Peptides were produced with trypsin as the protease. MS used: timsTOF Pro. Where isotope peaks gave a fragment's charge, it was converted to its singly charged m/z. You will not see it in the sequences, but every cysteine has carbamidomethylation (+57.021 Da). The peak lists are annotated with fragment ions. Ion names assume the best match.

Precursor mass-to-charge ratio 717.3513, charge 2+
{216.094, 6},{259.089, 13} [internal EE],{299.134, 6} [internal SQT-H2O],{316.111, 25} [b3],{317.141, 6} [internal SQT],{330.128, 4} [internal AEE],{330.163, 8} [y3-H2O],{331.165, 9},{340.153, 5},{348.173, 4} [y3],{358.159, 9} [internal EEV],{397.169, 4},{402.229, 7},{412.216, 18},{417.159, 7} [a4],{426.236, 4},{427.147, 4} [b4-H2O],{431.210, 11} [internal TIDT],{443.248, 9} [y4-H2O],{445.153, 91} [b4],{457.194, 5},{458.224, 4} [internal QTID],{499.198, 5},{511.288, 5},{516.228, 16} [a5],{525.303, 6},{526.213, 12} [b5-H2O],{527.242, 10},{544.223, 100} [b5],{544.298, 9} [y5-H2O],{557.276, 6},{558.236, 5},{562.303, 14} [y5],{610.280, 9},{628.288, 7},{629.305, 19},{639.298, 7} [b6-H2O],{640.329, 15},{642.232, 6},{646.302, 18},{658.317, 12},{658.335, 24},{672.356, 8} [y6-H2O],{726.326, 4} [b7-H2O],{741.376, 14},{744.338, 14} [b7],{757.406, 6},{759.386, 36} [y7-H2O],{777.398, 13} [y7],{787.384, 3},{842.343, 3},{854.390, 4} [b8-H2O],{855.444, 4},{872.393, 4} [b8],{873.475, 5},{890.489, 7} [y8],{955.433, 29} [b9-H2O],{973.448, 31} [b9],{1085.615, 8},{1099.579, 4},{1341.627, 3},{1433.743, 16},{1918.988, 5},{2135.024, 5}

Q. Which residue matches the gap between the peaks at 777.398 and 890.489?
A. Gap: 113.091 | Match: leucine or isoleucine (L/I) | Residue mass: 113.084

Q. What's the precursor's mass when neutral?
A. 1432.688 Da, the result of (m/z minus 1.00728) times 2.

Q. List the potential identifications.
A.
- DAEEVISQTIDTI: near certain

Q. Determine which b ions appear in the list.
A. b3, b4, b5, b7, b8 and b9.

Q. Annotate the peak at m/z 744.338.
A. Peak m/z 744.338 -> b7: the first 7 residues (DAEEVIS), charge 1+.

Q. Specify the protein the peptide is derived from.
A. Collagen alpha-1(VI) chain (Col6a1, Q04857), residues 222 to 234.

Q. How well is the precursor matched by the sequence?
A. Expected m/z 717.3539; deviation -3.7 ppm.